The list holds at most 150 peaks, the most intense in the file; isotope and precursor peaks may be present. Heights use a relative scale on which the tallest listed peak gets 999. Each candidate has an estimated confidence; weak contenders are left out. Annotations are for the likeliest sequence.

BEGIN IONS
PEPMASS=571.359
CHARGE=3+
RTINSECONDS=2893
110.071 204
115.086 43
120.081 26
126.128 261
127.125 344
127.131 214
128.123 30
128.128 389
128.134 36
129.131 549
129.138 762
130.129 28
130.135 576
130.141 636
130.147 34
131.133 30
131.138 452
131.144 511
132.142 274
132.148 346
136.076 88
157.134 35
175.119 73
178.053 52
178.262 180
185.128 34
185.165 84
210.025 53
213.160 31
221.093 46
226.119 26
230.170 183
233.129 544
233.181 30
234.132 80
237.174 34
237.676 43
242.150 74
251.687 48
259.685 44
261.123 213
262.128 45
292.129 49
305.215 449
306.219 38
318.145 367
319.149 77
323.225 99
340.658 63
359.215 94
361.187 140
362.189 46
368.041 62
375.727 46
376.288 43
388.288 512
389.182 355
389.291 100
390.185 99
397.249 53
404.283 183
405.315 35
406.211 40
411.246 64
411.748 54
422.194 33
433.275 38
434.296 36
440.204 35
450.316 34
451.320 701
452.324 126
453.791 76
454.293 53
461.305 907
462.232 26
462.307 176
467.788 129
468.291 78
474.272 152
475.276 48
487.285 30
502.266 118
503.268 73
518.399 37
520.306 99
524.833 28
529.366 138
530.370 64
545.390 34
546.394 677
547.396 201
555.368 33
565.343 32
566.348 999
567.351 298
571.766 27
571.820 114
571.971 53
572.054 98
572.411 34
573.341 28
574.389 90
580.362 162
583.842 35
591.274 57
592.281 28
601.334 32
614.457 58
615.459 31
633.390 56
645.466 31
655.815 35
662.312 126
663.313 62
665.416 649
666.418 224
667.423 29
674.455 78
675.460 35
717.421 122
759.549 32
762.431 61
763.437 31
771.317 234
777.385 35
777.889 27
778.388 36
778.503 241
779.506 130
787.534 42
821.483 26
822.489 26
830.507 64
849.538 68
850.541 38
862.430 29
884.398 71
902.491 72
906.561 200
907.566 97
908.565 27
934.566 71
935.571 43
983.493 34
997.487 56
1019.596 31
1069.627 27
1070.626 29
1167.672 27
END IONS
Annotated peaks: 451.320 y1 +K(tmtpro); 566.348 y2 +D; 665.416 y3 +V; 778.503 y4 +L; 849.538 y5 +A; 906.561 y6 +G; 1069.627 y7 +Y; 583.842 y8(2+) +P; 546.394 b2 +LK(tmtpro); 934.566 b6; 467.788 b6(2+); 434.296 y1-NH3; 529.366 b2-NH3; 518.399 a2; 242.150 internal GAL; 292.129 internal YGA; 318.145 internal PYG; 389.182 internal PYGA; 502.266 internal PYGAL; 601.334 internal PYGALV; 136.076 imm Y; 305.215 tag ion; 126.128 reporter ion; 127.125 reporter ion; 127.131 reporter ion; 128.123 reporter ion; 128.128 reporter ion; 128.134 reporter ion; 129.131 reporter ion; 129.138 reporter ion; 130.129 reporter ion; 130.135 reporter ion; 130.141 reporter ion; 130.147 reporter ion; 131.133 reporter ion; 131.138 reporter ion; 131.144 reporter ion; 132.142 reporter ion; 132.148 reporter ion; 306.219 tag ion isotope; 319.149 internal PYG isotope; 390.185 internal PYGA isotope; 452.324 y1 isotope; 468.291 b6(2+) isotope; 503.268 internal PYGAL isotope; 530.370 b2-NH3 isotope; 547.396 b2 isotope; 567.351 y2 isotope; 666.418 y3 isotope; 667.423 y3 2nd isotope; 779.506 y4 isotope; 850.541 y5 isotope; 907.566 y6 isotope; 908.565 y6 2nd isotope; 935.571 b6 isotope; 1070.626 y7 isotope
Assignment: LK(tmtpro)PYGALVDK(tmtpro)
Match probability: 0.99
Calculated monoisotopic mass: 1711.0529 Da
Residues whose order the peaks leave open: L1-K2

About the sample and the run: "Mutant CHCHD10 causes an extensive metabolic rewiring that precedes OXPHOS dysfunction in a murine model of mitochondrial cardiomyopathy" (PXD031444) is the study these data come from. Derived from Mus musculus. Sample conditions: material: heart. Peptides were generated by digestion with trypsin. Run on Orbitrap Fusion Lumos, fragmented with HCD.